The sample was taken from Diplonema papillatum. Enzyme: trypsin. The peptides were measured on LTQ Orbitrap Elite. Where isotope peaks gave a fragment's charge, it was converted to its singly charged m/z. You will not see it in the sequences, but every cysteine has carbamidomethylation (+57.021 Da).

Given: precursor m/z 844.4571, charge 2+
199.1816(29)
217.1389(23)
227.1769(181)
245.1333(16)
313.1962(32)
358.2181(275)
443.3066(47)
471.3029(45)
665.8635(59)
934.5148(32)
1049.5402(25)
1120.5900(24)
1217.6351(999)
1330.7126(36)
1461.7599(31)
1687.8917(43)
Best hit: LLMIPADGNFVSAIAR [90%]
Mods: none
Chemical formula: C76H126N20O21S
Calculated mass: 1686.9127 Da
Error: -7.7 ppm
Explained intensity: 96%
Cleavages seen: 6 of 15
Observed mass: 1686.900 Da
Order taken from the database: G8-R16
Assigned peaks: 199.18 = a2, 217.14 = int(LM-CO), 227.18 = b2, 245.13 = int(LM), 358.22 = b3, 443.31 = a4, 471.30 = b4, 665.86 = y13^2, 934.51 = y9, 1049.54 = y10, 1120.59 = y11, 1217.64 = y12, 1330.71 = y13, 1461.76 = y14